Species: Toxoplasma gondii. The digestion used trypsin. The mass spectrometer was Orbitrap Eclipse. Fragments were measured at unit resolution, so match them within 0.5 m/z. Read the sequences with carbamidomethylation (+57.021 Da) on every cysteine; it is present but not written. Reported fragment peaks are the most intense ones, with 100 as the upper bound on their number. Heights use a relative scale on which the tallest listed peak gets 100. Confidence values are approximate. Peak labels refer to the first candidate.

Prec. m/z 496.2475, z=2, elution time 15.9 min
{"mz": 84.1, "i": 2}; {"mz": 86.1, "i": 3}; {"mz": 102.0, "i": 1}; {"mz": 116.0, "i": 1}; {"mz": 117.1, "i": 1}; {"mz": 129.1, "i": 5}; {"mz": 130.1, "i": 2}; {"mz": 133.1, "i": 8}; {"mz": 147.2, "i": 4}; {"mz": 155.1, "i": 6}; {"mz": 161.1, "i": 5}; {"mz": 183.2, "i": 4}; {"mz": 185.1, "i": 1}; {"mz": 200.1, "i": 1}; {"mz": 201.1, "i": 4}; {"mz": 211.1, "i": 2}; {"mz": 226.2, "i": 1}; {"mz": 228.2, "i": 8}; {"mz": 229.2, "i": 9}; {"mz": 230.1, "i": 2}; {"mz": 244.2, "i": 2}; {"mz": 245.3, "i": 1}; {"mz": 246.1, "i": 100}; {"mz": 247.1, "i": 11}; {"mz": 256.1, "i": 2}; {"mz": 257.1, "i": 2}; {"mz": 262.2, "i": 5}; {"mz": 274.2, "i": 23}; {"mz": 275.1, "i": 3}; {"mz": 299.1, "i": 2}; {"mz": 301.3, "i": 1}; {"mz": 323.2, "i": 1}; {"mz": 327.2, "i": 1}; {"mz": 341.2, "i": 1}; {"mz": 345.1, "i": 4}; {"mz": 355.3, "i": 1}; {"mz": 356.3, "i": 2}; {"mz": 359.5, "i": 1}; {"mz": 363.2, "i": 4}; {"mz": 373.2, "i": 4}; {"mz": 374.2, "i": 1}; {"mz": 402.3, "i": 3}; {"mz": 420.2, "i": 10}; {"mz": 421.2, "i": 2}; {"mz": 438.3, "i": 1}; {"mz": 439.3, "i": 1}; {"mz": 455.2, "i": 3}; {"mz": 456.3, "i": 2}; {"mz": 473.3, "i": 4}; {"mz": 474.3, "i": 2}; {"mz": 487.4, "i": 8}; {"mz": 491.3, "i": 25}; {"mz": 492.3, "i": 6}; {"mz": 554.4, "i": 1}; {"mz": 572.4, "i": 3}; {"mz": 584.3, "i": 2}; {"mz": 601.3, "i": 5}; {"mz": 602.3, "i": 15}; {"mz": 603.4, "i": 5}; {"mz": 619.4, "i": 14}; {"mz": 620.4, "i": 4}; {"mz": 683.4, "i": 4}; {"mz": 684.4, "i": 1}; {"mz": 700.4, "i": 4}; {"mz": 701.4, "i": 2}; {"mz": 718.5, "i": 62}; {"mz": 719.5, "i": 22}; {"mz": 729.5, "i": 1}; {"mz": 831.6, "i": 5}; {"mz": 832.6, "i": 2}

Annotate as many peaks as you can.
- 147.2: y1
- 262.2: y2
- 363.2: y3
- 420.2: y4
- 491.3: y5
- 619.4: y6
- 718.5: y7
- 831.6: y8
- 274.2: b2
- 373.2: b3
- 572.4: b5
- 129.1: y1-H2O
- 402.3: y4-H2O
- 602.3: y6-NH3
- 700.4: y7-H2O
- 133.1: a1
- 246.1: a2
- 487.4: prec-H2O²⁺
- 86.1: Imm-L/I
- 374.2: b3 M+1
- 421.2: y4 M+1
- 492.3: y5 M+1
- 603.4: y6-NH3 M+1
- 620.4: y6 M+1
- 719.5: y7 M+1
- 832.6: y8 M+1

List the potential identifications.
CIVQAGTDK - 0.99